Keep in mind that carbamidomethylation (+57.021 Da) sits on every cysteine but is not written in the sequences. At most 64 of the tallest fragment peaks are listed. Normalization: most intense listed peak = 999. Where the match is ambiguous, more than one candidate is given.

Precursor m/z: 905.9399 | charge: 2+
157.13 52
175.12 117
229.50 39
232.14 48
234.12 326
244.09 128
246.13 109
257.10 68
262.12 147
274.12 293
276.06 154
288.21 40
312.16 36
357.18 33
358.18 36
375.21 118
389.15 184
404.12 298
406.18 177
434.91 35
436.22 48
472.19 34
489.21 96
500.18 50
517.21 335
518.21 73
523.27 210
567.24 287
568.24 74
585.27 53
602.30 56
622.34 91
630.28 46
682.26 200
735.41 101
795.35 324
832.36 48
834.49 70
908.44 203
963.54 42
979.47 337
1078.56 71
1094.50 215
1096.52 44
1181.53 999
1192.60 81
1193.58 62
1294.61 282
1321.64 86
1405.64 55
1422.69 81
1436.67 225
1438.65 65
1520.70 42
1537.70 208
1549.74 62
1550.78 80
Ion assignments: 175.12 is y1+; 232.14 is y2+; 436.22 is y4+; 523.27 is y5+; 622.34 is y6+; 735.41 is y7+; 834.49 is y8+; 963.54 is y9+; 1078.56 is y10+; 1192.60 is y11+; 1321.64 is y12+; 1436.67 is y13+; 1549.74 is y14+; 262.12 is b2+; 375.21 is b3+; 358.18 is b3-NH3+; 234.12 is a2+
Candidate: NFIDENDEVLVSGFGR
Assignment confidence: 99%
Lower-ranked matches: -
PTMs: none
Formula: C79H119N21O28
Monoisotopic mass: 1809.8533 Da
Matched intensity: 24%
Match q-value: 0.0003
Observed mass: 1809.865 Da
Residues the ladder does not order: N1-F2, G13-F14

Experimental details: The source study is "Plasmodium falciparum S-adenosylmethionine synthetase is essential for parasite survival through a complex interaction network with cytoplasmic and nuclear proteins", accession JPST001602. Proteins were digested with trypsin. Fragmentation by HCD.